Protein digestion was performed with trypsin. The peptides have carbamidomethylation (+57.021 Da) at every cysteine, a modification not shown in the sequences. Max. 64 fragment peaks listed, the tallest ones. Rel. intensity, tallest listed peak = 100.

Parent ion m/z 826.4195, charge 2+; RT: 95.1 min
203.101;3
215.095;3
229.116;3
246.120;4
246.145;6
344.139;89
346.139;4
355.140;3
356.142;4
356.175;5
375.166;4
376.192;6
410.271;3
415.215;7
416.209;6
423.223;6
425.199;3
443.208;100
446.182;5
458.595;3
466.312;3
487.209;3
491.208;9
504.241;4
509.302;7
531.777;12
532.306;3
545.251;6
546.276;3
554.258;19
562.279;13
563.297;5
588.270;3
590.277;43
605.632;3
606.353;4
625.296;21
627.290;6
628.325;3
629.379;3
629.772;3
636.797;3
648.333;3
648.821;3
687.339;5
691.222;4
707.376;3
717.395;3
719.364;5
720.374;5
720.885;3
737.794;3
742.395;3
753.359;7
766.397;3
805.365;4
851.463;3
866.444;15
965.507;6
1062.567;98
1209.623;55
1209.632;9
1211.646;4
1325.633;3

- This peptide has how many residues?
  14 residues long.

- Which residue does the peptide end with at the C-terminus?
  The residue is lysine (K).

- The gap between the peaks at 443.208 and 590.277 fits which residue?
  They sit 147.069 apart, and that matches phenylalanine (F) (residue mass 147.068).

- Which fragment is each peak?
  423.223  y(3)
554.258  y(4)
625.296  y(5)
753.359  y(6)
866.444  y(7)
965.507  y(8)
1062.567  y(9)
531.777  y(9)^2
1209.632  y(10)
719.364  y(12)^2
344.139  b(3)
443.208  b(4)
590.277  b(5)
687.339  b(6)
425.199  b(4)-H2O
415.215  a(4)
562.279  a(5)
229.116  int. VE
509.302  int. PVLQA

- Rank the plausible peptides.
  DVEVFPVLQAMFEK
Certainty: 0.99